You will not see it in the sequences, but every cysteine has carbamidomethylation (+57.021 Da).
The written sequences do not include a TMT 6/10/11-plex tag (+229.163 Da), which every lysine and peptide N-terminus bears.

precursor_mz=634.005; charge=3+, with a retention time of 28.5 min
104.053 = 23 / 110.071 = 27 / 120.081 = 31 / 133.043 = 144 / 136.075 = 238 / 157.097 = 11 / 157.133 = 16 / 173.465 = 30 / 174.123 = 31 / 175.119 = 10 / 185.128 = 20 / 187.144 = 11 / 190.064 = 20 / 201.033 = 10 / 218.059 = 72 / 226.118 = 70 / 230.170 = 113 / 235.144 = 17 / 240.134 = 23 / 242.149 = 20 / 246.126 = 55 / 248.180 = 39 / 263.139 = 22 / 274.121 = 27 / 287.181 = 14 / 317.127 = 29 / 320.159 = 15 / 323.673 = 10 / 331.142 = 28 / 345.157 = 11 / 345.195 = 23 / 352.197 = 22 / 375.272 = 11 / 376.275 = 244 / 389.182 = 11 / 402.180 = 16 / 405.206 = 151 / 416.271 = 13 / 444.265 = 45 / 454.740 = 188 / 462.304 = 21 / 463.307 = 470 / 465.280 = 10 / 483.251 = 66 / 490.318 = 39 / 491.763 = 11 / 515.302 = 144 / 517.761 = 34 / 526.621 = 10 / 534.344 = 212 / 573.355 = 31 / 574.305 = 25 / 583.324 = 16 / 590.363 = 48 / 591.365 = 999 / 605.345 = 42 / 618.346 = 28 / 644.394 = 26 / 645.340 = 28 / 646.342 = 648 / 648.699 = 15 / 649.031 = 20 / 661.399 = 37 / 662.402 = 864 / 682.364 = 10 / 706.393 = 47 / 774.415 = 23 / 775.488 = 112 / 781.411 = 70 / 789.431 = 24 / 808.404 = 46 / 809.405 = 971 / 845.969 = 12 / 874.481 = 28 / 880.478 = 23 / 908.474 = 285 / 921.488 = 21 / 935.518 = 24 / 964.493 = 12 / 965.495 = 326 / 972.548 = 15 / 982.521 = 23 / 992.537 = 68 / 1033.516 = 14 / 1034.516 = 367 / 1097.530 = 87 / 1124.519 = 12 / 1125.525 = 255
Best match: DVAMYVGCIAGASK - 99%
Molecular formula: C77[13C]8H140N18[15N]2O24S2
Matched intensity: 80%
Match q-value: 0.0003
Measured neutral mass: 1898.993 Da
Order taken from the database: none
Marked peaks:
104.053 → imm(M)
133.043 → imm(C(cam))
136.075 → imm(Y)
157.097 → internal VG
157.133 → internal IA-28
185.128 → internal IA
190.064 → internal GC-28
218.059 → internal GC
230.170 → whole tag
235.144 → internal YV-28
242.149 → internal IAG
246.126 → internal CI-28
263.139 → internal YV
274.121 → internal CI
287.181 → y4-18^2
317.127 → internal VGC
320.159 → internal YVG
331.142 → internal GCI
345.157 → internal CIA
345.195 → b1
376.275 → y1
402.180 → internal GCIA
416.271 → a2
444.265 → b2
463.307 → y2
515.302 → b3
534.344 → y3
573.355 → y4-18
591.365 → y4
618.346 → a4
644.394 → y5-18
646.342 → b4
662.402 → y5
775.488 → y6
781.411 → a5
809.405 → b5
880.478 → a6
908.474 → b6
935.518 → y7
965.495 → b7
992.537 → y8
1097.530 → a8
1125.525 → b8

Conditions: Derived from Thermochaetoides thermophila. Sample details: strain: CGMCC 3.17990; material: mycelium; medium: CCM medium; time: 3 days growth; temperature: 30, 50 and 55 °C mixed in one TMT set; fraction: 18. The sample was digested using trypsin. Spectra from Q Exactive Plus, fragmentation method HCD.